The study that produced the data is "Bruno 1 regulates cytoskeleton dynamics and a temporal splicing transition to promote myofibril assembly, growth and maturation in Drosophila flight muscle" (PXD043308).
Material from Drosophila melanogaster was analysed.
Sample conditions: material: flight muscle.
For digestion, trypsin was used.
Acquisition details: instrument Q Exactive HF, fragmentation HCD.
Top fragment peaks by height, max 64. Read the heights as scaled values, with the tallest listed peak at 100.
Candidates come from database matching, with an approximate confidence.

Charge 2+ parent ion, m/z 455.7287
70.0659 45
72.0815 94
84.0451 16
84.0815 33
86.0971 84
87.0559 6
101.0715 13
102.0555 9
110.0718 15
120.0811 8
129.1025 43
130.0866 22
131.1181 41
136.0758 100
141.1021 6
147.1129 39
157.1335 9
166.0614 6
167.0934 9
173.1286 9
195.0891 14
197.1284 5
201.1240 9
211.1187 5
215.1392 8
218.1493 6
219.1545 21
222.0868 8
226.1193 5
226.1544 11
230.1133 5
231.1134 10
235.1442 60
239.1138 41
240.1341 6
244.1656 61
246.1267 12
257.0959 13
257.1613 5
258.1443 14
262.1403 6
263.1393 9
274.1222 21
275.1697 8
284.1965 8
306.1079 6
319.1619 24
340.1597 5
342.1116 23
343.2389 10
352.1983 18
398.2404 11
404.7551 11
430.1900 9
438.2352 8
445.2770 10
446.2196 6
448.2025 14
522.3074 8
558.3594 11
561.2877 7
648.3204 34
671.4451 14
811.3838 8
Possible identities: {"VYSLEGDK": 0.99}
Modifications: none | Mass error: -1.7 ppm | Intensity explained: 52% | Neutral mass: 909.443 Da | Order taken from the database: none
Ions assigned: 136.0758: Imm-Y, 72.0815: Imm-V, 86.0971: Imm-L/I, 235.1442: a2, 129.1025: y1-H2O, 147.1129: y1, 648.3204: y6, 84.0815: Imm-K-NH3, 319.1619: y3, 130.0866: y1-NH3, 84.0451: Imm-E-H2O, 448.2025: y4, 201.1240: SL internal, 263.1393: b2, 102.0555: Imm-E, 173.1286: SL-CO internal, 430.1900: y4-H2O, 811.3838: y7, 561.2877: y5, 262.1403: y2